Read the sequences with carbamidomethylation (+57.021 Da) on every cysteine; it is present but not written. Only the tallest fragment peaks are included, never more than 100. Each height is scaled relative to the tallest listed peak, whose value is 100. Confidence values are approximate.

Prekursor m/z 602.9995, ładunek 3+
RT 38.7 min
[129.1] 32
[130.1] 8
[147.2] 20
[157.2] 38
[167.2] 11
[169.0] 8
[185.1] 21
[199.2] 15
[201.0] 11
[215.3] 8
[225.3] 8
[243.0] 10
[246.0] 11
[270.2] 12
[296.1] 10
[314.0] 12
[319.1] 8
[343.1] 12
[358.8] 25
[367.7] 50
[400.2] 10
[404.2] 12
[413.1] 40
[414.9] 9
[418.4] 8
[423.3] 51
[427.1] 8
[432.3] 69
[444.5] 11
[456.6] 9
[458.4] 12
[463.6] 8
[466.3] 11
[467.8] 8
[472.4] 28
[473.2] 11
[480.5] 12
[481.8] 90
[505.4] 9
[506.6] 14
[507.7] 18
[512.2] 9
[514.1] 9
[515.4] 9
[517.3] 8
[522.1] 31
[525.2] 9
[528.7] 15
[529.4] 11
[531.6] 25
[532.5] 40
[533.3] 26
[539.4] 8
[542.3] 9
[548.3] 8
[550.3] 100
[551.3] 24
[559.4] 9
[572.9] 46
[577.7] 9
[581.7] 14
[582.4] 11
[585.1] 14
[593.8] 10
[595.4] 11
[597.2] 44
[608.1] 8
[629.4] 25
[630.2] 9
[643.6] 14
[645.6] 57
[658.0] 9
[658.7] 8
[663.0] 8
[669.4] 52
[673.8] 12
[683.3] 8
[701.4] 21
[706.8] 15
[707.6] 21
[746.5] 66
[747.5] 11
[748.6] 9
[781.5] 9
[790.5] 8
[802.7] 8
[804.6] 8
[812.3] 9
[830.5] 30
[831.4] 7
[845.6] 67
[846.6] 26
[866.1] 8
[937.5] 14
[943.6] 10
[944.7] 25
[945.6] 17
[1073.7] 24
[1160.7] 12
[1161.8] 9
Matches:
1. [Carbamyl]-RVNHPSEVVTIGQTVK (60%)
Precursor neutral mass: 1805.977 Da
Explained peaks: 550.3 = b(4), 481.8 = b(8)(2+), 432.3 = b(7)(2+), 845.6 = y(8), 746.5 = y(7), 645.6 = y(6), 423.3 = y(8)(2+), 367.7 = b(6)(2+), 597.2 = parent-H2O(3+), 532.5 = y(5), 413.1 = b(3), 129.1 = y(1)-H2O, 846.6 = y(8) 13C, 531.6 = b(9)(2+), 944.7 = y(9), 551.3 = b(4) 13C, 1073.7 = y(10), 147.2 = y(1), 945.6 = y(9) 13C, 1160.7 = y(11), 747.5 = y(7) 13C, 1161.8 = y(11) 13C, 781.5 = b(14)(2+), 804.6 = y(15)(2+)

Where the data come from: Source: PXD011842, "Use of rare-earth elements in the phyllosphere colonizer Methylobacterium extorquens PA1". Source organism: Methylorubrum extorquens PA1. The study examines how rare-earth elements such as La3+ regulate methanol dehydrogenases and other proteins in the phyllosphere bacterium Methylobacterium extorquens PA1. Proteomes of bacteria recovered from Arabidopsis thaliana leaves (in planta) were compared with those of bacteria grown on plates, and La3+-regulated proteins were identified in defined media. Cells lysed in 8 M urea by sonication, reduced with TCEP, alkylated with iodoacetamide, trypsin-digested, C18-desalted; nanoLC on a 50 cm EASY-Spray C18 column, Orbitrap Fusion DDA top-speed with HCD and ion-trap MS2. Protease: trypsin. How were the spectra acquired? On Orbitrap Fusion, using HCD. The fragment scans are low resolution (about ±0.5 m/z).